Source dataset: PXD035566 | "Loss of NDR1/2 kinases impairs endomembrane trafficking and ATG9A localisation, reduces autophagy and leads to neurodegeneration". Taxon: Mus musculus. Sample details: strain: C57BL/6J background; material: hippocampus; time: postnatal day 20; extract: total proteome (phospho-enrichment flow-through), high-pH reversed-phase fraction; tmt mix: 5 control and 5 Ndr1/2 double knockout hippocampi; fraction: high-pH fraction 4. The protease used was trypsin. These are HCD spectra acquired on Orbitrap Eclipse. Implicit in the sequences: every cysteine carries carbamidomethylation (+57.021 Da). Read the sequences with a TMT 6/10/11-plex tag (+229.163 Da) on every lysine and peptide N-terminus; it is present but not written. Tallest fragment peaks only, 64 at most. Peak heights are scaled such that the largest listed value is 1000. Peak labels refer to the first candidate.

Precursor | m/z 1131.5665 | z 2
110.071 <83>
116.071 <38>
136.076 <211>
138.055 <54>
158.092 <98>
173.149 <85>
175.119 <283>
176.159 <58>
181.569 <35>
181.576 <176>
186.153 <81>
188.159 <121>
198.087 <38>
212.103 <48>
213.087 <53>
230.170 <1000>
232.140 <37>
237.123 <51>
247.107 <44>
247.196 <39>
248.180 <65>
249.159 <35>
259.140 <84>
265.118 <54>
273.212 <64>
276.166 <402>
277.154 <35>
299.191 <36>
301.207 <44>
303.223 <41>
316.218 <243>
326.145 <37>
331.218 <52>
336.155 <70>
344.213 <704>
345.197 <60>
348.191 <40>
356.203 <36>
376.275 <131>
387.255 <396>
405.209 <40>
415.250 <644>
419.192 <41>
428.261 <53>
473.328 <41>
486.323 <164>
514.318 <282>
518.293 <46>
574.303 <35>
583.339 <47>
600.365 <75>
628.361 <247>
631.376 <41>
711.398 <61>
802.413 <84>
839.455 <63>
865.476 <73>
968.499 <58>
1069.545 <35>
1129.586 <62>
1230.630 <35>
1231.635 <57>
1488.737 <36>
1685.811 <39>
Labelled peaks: 136.076 (Y immonium) | 158.092 (y1-NH3) | 175.119 (y1) | 230.170 (cleaved tag) | 237.123 (internal TY-CO) | 247.107 (internal TY-H2O) | 249.159 (internal YL-CO) | 259.140 (y2-NH3) | 265.118 (internal TY) | 276.166 (y2) | 277.154 (internal YL) | 316.218 (a1) | 336.155 (internal YTA) | 344.213 (b1) | 348.191 (internal AYL) | 387.255 (a2) | 405.209 (y3) | 415.250 (b2) | 486.323 (a3) | 514.318 (b3) | 518.293 (y4) | 600.365 (a4) | 628.361 (b4) | 631.376 (y5) | 711.398 (b5-CH4SO) | 839.455 (b6-CH4SO) | 865.476 (y7) | 968.499 (b7-CH4SO) | 1069.545 (b8-CH4SO) | 1129.586 (y9) | 1230.630 (y10)
Top candidate: NAVNM[Oxidation]QETYTAYLIETR (firm, 99%)
Mods: oxidation on M5 | Molecular formula: C95[13C]4H157N24[15N]O33S | Theoretical neutral mass: 2261.1201 Da | Share of listed intensity explained: 75% | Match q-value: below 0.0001 | Measured neutral mass: 2261.118 Da | Order not fixed by the main ion series: M5-E7, Y9-T10, A11-Y12